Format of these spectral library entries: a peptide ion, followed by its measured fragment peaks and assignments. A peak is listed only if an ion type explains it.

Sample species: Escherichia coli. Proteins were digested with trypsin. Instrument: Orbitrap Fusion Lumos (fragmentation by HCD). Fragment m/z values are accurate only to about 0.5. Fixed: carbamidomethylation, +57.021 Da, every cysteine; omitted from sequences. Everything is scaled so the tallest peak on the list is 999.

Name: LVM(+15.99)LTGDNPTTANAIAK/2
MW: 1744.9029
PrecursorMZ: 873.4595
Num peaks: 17
147.26 214 y1
185.23 820 a2
213.28 689 b2
218.24 353 y2
331.26 155 y3
360.28 999 b3
361.28 202 b3 M+1
402.33 200 y4
516.30 426 y5
556.28 283 b5-H2O
587.38 303 y6
688.41 223 y7
886.49 604 y9
887.48 272 y9 M+1
1000.53 190 y10
1172.60 272 y12
1273.61 189 y13
P(correct): 0.99

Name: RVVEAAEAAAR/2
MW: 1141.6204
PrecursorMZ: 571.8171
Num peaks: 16
129.14 999 a1
175.08 511 y1
388.29 225 y4
484.29 139 b4
659.34 206 y7
755.35 330 b7
756.39 140 b7 M+1
788.37 158 y8
826.34 127 b8
869.50 111 a9 or y9-H2O
887.43 222 y9
897.44 188 b9
898.37 133 b9 M+1
968.49 143 b10
986.45 217 y10
987.50 109 y10 M+1
P(correct): 0.99